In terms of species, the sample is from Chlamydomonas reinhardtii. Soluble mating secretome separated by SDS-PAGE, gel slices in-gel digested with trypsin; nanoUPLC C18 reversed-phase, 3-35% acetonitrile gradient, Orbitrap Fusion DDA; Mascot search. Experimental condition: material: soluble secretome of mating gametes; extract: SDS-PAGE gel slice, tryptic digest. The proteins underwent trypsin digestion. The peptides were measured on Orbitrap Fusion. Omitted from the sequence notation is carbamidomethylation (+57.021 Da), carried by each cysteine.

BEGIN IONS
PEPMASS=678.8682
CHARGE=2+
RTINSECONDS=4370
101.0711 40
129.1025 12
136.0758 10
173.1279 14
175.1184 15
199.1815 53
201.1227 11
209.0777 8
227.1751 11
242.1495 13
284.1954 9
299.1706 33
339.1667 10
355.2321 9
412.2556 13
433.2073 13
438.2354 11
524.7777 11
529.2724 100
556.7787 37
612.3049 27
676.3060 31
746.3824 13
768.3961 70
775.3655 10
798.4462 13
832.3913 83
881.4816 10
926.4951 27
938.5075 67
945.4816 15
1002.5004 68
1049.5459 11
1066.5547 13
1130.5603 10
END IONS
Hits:
1. ILQGLGVM[Oxidation]PGAER (confidence 0.99)
Formula: C58H101N17O18S
Theoretical neutral mass: 1355.7231 Da
Mass error: -0.9 ppm
Neutral mass: 1355.722 Da
Peaks accounted for: y1 = 175.12, y5 = 529.27, y6 = 676.31, y7 = 775.37, y8 = 832.39, y9 = 945.48, y10 = 1002.50, y11 = 1130.56, b2 = 227.18, b3 = 355.23, b4 = 412.26, y6-64 = 612.30, y8-64 = 768.40, y9-64 = 881.48, y10-64 = 938.51, y11-64 = 1066.55, y11-18^2 = 556.78, a2 = 199.18, int(LQ) = 242.15, int(LQG) = 299.17, Imm-Q = 101.07